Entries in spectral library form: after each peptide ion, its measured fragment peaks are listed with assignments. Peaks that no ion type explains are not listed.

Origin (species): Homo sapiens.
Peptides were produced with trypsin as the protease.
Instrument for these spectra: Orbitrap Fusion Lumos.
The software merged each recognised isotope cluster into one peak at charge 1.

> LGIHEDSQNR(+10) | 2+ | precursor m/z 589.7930
mz:110.0712 ab:2 <imm(H)>
mz:393.2608 ab:2 <a4>
mz:421.2557 ab:3 <b4>
mz:514.2605 ab:3 <y4>
mz:550.2974 ab:1 <b5>
mz:580.7880 ab:4 <p-18^2>
mz:629.2874 ab:5 <y5>
mz:665.3252 ab:1 <b6>
mz:758.3298 ab:12 <y6>
mz:895.3884 ab:29 <y7>
mz:1008.4730 ab:4 <y8>
mz:1065.4946 ab:7 <y9>
mz:1178.5763 ab:100 <p>
Confidence: near certain, 99%

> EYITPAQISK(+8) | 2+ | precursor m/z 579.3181
mz:136.0760 ab:21 <imm(Y)>
mz:155.1274 ab:4 <y1>
mz:242.1599 ab:3 <y2>
mz:265.1188 ab:30 <a2>
mz:275.1033 ab:6 <b2-18>
mz:293.1137 ab:21 <b2>
mz:297.1565 ab:7 <int PAQ>
mz:326.1998 ab:14 <y6^2>
mz:355.2444 ab:3 <y3>
mz:388.1876 ab:11 <b3-18>
mz:406.1983 ab:4 <b3>
mz:410.2402 ab:4 <int PAQI>
mz:483.2979 ab:4 <y4>
mz:489.2357 ab:19 <b4-18>
mz:554.3392 ab:5 <y5>
mz:651.3923 ab:100 <y6>
mz:752.4400 ab:62 <y7>
mz:865.5240 ab:36 <y8>
mz:1157.6337 ab:35 <p>
Confidence: near certain, 99%